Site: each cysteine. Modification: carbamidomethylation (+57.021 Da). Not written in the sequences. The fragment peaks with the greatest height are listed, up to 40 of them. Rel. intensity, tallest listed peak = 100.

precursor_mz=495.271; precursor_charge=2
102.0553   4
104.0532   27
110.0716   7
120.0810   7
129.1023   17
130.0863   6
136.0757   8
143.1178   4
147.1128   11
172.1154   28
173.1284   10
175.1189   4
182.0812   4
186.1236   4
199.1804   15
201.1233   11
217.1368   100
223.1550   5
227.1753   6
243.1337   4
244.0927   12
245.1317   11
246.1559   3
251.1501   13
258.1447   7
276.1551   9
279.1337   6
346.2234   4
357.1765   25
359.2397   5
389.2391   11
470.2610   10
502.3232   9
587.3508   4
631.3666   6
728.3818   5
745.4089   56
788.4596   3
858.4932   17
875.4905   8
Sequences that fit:
1) MINELIEK 0.99
Intensity explained: 73%; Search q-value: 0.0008; From protein: Calmodulin-dependent glutamylase SidJ (sidJ, Q5ZTK6); Taxon: Legionella pneumophila
What each peak is: {"imm(E)": 102.06, "imm(M)": 104.05, "y1-H2O": 129.10, "y1-NH3": 130.09, "y1": 147.11, "int. LI-CO": 199.18, "a2": 217.14, "int. LI": 227.18, "int. EL": 243.13, "int. NE": 244.09, "b2": 245.13, "y2-H2O": 258.14, "y2": 276.16, "int. INE": 357.18, "y3": 389.24, "int. INEL": 470.26, "y4": 502.32, "y5": 631.37, "y6-NH3": 728.38, "y6": 745.41, "y7": 858.49}

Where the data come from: Sample from Legionella pneumophila. The protease used was trypsin. The instrument was Q Exactive, and the fragmentation method was HCD.